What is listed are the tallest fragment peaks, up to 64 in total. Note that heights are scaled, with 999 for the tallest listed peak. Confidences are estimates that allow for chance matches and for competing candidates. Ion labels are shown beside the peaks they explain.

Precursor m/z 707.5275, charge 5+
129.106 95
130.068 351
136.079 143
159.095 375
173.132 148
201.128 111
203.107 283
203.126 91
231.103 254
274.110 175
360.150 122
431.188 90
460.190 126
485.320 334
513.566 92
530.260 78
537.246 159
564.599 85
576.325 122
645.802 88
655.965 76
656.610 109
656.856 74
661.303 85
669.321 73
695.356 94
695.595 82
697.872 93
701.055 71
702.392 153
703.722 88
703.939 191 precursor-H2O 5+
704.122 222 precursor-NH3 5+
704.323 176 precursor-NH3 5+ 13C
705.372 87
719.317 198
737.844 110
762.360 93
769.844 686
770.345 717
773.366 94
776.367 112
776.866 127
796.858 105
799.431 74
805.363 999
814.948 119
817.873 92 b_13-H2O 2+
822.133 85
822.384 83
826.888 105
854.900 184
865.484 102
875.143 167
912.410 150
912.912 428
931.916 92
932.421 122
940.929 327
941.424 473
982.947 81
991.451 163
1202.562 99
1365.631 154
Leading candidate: TEEAVDQDKWYWTGDVATMNEQGFC[+57.0215]KIVGR (tentative)

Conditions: The origin of the sample is Homo sapiens. Peptides were produced with trypsin as the protease. Dissociation method: HCD.